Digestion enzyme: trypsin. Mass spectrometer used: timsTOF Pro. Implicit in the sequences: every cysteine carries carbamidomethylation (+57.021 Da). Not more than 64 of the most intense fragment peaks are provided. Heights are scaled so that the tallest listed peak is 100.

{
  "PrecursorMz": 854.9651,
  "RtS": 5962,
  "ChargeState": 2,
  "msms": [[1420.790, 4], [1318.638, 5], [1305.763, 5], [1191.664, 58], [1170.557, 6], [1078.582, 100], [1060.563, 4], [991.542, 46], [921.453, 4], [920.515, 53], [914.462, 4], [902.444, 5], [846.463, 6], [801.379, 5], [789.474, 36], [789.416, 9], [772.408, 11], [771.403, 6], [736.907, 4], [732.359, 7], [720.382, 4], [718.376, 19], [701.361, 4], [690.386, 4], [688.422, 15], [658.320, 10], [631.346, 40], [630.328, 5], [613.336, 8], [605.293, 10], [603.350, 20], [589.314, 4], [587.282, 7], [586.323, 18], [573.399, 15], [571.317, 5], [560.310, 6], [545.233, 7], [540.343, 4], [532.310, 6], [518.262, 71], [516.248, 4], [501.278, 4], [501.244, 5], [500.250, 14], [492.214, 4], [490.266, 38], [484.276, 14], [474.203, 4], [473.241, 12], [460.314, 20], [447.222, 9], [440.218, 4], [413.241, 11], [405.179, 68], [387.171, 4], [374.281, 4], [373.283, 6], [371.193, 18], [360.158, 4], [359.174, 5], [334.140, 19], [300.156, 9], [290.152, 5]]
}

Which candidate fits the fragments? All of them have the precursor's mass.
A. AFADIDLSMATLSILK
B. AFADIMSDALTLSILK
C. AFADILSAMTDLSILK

C; AFADILSAMTDLSILK. Per candidate, the matched b and y ions number 7 for A, 7 for B and 15 for C.

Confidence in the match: 0.99
Peaks accounted for: 1078.582 [y10], 518.262 [b5], 405.179 [b4], 1191.664 [y11], 920.515 [y8], 991.542 [y9], 631.346 [b6], 490.266 [a5], 789.474 [y7], 460.314 [y4], 603.350 [a6], 718.376 [b7], 334.140 [int. FAD], 573.399 [y5], 688.422 [y6], 500.250 [b5-H2O], 413.241 [int. ADIL], 300.156 [int. ADI], 789.416 [b8], 447.222 [int. FADI], 613.336 [b6-H2O], 771.403 [b8-H2O], 373.283 [y3], 902.444 [b9-H2O], 290.152 [b3], 1318.638 [b13-H2O], 690.386 [a7], 736.907 [y14-H2O(2+)], 1060.563 [y10-H2O], 387.171 [b4-H2O]